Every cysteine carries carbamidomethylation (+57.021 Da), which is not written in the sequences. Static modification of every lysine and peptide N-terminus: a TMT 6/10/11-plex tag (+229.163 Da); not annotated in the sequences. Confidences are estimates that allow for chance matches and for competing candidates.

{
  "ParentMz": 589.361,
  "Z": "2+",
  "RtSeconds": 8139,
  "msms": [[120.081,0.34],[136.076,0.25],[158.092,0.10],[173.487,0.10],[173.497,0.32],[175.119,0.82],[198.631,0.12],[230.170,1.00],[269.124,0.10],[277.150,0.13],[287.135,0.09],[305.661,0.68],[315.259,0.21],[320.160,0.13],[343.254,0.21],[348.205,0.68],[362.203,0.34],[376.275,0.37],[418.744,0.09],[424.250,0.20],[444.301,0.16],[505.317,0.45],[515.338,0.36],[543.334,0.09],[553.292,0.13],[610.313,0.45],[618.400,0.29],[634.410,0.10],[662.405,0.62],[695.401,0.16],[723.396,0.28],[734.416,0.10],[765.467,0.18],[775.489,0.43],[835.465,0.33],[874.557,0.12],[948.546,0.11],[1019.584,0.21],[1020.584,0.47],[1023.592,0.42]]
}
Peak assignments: 175.119 = y1, 734.416 = y6, 835.465 = y7, 343.254 = b1, 444.301 = b2, 515.338 = b3, 662.405 = b4, 775.489 = b5, 874.557 = b6, 158.092 = y1-NH3, 287.135 = y2-NH3, 315.259 = a1, 634.410 = a4, 320.160 = internal-TAF, 120.081 = Imm-F, 230.170 = whole tag
Possible sequences:
* ITAFLVER: favoured
* ITAFIVER: outside chance
Leucine and isoleucine cannot be told apart here.
Neutral mass: 1176.707 Da
Probably co-isolated: GHEGILYFIEK, charge 3, m/z 588.67; its peaks: 376.275 = y1, 424.250 = b2, 505.317 = y2, 553.292 = b3, 610.313 = b4, 618.400 = y3, 723.396 = b5, 765.467 = y4

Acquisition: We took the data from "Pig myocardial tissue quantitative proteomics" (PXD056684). The sample was obtained from Sus scrofa domesticus. Sample details: strain: Large White; material: myocardial tissue. Cleavage enzyme: trypsin. Spectra were recorded on Orbitrap Fusion using HCD fragmentation.